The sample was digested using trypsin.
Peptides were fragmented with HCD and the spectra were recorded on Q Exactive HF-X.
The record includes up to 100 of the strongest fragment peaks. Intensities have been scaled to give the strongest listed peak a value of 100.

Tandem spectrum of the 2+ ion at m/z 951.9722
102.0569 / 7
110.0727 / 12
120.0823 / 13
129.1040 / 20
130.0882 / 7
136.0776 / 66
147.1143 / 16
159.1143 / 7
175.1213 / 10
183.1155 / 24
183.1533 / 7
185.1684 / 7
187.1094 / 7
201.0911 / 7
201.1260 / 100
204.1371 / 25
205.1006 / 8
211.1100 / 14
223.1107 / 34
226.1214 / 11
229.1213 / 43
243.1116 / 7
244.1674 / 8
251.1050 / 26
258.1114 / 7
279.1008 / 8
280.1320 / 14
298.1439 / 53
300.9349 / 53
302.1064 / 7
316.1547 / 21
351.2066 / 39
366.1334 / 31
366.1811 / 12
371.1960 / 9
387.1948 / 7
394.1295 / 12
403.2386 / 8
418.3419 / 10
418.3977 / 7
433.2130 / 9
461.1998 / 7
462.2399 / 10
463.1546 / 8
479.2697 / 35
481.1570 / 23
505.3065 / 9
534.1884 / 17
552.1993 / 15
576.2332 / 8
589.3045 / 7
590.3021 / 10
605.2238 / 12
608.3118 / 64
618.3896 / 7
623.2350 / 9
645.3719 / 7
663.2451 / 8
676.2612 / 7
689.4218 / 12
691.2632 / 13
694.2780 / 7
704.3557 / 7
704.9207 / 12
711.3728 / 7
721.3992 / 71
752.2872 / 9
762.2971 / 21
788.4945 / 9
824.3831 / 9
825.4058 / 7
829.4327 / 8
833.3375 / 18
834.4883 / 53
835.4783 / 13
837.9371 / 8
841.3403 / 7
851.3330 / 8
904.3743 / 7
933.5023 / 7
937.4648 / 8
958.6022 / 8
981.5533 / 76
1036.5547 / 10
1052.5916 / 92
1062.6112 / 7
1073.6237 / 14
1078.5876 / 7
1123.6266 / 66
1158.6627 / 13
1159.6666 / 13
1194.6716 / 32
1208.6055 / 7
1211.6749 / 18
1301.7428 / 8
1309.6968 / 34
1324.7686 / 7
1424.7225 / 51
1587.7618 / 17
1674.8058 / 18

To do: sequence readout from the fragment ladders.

The neutral mass of the precursor (m/z 951.9722, 2+) is 1901.930 Da.

Start at 19.018 (water plus a proton) and follow the y series from the C-terminus:
y1 147.1143: +128.0965 = K
y2 204.1371: +57.0228 = G
y3 351.2066: +147.0695 = F
y4 479.2697: +128.0631 = Q
y5 608.3118: +129.0421 = E
y6 721.3992: +113.0874 = L/I
y7 834.4883: +113.0891 = L/I
y8 981.5533: +147.0650 = F
y9 1052.5916: +71.0383 = A
y10 1123.6266: +71.0350 = A
y11 1194.6716: +71.0450 = A
y12 1309.6968: +115.0252 = D
y13 1424.7225: +115.0257 = D
y15 1674.8058: +250.0833 = a gap that fits C + F, or S + Y (order open)
Gap from the last y ion to MH+: 228.13 = a gap of unknown composition

b series read N-terminus first; origin at a proton (1.007):
b2 229.1213: +228.1140 = a gap that fits D + L/I, or E + V (order open)
b3 316.1547: +87.0334 = S

Joining the ladders at b 316.1547 and y 1424.7225: 163.07 = Y

These steps get as far as <228.1140>SYDDAAAFLLEQFGK, leaving the gaps open. Read L as L or I.

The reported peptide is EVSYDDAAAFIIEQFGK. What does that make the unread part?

EV weighs 228.111, for the gap of 228.1140.
The whole peptide comes to 1901.905 Da, against 1901.930 measured.

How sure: 0.99
Fragment ions:
ion	m/z
a1	102.0569
imm F	120.0823
y1-H2O	129.1040
y1-NH3	130.0882
imm Y	136.0776
y1	147.1143
y2-NH3	187.1094
a2	201.1260
y2	204.1371
int FG	205.1006
b2-H2O	211.1100
int SY-CO	223.1107
b2	229.1213
int SY	251.1050
int EQ	258.1114
int YD	279.1008
b3-H2O	298.1439
b3	316.1547
y3	351.2066
int SYD	366.1334
int IEQ	371.1960
int YDD	394.1295
int AAFI	403.2386
y4-NH3	462.2399
y4	479.2697
b5-H2O	576.2332
y5-H2O	590.3021
y5	608.3118
b6-H2O	691.2632
y13-NH3^2+	704.3557
y6	721.3992
b7-H2O	762.2971
b8-H2O	833.3375
y7	834.4883
b9-H2O	904.3743
y8	981.5533
y9	1052.5916
y10	1123.6266
y11	1194.6716
y12	1309.6968
y13	1424.7225
y15	1674.8058